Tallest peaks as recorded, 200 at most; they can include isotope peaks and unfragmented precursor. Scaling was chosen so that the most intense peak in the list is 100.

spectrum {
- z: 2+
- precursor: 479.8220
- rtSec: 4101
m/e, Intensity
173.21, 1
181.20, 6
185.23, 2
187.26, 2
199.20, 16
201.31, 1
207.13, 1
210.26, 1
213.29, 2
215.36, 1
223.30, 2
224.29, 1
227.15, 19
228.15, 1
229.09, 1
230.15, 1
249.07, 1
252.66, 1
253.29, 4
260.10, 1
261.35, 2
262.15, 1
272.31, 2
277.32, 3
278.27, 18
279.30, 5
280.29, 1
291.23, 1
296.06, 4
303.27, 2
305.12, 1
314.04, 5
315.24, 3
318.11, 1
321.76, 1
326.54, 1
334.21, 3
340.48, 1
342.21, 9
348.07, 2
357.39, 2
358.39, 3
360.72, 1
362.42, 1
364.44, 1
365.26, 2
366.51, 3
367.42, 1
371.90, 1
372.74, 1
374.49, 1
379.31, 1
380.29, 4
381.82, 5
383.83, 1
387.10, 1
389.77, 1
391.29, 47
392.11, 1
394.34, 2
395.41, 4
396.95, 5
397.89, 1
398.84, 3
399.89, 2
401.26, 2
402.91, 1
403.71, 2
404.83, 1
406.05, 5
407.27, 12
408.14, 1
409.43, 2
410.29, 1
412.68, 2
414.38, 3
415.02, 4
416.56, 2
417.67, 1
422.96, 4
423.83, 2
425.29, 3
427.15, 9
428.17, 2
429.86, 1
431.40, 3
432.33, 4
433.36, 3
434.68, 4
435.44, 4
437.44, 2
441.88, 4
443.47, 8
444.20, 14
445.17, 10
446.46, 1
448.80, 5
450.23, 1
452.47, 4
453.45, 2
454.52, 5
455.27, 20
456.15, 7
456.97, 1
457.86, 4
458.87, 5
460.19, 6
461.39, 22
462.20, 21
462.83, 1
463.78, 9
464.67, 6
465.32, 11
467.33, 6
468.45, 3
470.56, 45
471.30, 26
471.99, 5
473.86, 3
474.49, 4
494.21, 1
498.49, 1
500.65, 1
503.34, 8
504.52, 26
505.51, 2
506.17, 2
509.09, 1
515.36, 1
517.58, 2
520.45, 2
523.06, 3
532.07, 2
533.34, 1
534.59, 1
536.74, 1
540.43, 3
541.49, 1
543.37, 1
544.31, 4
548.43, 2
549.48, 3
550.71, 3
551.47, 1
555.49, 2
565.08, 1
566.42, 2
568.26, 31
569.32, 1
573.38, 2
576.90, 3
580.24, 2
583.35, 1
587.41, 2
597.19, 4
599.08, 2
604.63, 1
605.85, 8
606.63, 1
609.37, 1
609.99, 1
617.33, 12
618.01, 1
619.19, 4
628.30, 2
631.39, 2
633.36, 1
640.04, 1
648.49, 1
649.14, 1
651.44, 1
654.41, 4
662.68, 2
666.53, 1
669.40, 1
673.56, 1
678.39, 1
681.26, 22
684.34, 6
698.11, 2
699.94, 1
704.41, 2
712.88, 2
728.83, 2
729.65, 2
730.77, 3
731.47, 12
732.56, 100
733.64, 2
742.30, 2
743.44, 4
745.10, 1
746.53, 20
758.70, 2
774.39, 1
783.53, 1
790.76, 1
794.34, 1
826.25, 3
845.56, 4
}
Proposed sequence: IIDLIIPR[+6.0201] (0.99)
Elemental formula: C39[13C]6H81N11O11; Precursor error: -2.5 ppm; Explained intensity: 41%; Bonds covered: 7 of 7; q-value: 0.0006; Neutral mass: 957.629 Da; Order taken from the database: none
Interpreted peaks:
y1: 181.20
a2: 199.20
b2: 227.15
y2: 278.27
b3: 342.21
y3: 391.29
y3 iso1: 392.11
b4: 455.27
b4 iso1: 456.15
parent-H2O++: 470.56
y4: 504.52
y4 iso1: 505.51
b5: 568.26
b5 iso1: 569.32
y5: 617.33
b6: 681.26
y6: 732.56
y6 iso1: 733.64
y7: 845.56

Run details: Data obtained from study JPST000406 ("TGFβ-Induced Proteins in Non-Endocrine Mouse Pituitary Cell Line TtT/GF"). Species of origin: Mus musculus. Sample details: strain: TtT/GF; material: cultured cells; silac mix: vehicle (light) and TGFβ (heavy); fraction: fraction 12. Digested with trypsin. Analysis was carried out on LTQ Orbitrap. The fragment scans are low resolution (about ±0.5 m/z).